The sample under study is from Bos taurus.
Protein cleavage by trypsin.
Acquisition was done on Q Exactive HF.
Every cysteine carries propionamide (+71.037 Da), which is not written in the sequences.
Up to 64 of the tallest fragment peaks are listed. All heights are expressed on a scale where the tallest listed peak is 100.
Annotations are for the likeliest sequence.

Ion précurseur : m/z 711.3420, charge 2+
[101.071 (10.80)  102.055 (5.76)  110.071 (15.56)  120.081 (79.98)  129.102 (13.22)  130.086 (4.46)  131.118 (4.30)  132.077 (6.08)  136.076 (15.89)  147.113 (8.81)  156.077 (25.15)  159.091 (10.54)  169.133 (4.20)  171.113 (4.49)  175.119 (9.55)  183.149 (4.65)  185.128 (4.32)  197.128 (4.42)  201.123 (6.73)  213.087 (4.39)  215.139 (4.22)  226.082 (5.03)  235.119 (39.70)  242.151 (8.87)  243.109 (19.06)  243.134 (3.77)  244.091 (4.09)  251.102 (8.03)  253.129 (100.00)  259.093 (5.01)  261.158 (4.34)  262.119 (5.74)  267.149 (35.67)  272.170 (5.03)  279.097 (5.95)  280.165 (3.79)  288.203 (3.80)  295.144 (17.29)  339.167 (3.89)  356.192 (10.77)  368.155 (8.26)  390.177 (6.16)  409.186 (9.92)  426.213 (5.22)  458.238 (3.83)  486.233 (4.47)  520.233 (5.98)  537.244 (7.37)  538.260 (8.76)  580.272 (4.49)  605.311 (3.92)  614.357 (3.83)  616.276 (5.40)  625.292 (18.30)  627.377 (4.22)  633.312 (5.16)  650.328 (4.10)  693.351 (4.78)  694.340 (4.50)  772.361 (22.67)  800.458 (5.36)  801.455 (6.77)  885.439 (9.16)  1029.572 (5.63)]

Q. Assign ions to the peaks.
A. 253.129 [y2], 120.081 [imm F], 235.119 [y2-H2O], 267.149 [a2], 156.077 [y1], 772.361 [y7], 243.109 [internal NQ], 625.292 [y6], 295.144 [b2], 110.071 [imm H], 101.071 [imm Q], 356.192 [internal NQL], 409.186 [b3], 885.439 [y8], 242.151 [internal QL], 538.260 [y5], 368.155 [y3], 537.244 [b4], 390.177 [internal FNQ], 262.119 [internal FN], 171.113 [internal GL], 213.087 [internal DP], 261.158 [internal LF], 650.328 [b5]

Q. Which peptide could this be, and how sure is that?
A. FFNQLFSGLDPH (99%)